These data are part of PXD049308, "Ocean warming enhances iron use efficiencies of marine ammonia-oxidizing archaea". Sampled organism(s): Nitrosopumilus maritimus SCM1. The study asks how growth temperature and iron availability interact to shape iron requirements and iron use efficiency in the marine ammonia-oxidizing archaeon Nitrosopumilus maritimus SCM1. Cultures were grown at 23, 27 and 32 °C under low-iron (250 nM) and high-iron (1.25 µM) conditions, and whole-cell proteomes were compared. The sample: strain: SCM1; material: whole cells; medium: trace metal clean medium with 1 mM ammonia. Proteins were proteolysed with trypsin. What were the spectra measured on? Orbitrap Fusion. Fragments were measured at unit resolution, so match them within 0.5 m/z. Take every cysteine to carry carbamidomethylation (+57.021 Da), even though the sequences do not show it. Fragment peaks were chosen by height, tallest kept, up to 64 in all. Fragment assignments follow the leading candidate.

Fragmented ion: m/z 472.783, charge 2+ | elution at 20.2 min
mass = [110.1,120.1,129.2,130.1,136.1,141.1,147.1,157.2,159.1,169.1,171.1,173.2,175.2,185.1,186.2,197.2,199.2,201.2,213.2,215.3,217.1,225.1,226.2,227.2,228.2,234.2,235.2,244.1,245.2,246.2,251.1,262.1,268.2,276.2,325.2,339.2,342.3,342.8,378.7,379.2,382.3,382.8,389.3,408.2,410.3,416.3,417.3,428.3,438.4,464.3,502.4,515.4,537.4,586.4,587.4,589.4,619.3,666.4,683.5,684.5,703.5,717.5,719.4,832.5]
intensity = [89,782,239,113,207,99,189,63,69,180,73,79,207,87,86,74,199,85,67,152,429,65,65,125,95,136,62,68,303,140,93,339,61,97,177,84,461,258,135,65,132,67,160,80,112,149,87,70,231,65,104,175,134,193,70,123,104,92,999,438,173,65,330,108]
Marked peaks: 147.1 [y1 +K] | 246.2 [y2 +V] | 416.3 [y4 +GI] | 515.4 [y5 +V] | 586.4 [y6 +A] | 683.5 [y7 +P] | 262.1 [b2 +FN] | 129.2 [y1-H2O] | 666.4 [y7-NH3] | 244.1 [b2-H2O] | 245.2 [b2-NH3] | 234.2 [a2] | 342.3 [y7++ or y3-NH3] | 587.4 [y6 13C] | 684.5 [y7 13C]
Leading candidate: FNPAVGIVK
Conf.: high, 99%
Other contenders: -
PTMs: none; Calculated mass: 943.5491 Da; Matched intensity: 37%; Cleavages seen: 6 of 8; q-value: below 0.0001; From protein: Oxidoreductase domain protein (Nmar_0247, A9A315); Species: Nitrosopumilus maritimus; Residues the ladder does not order: F1-N2, G6-I7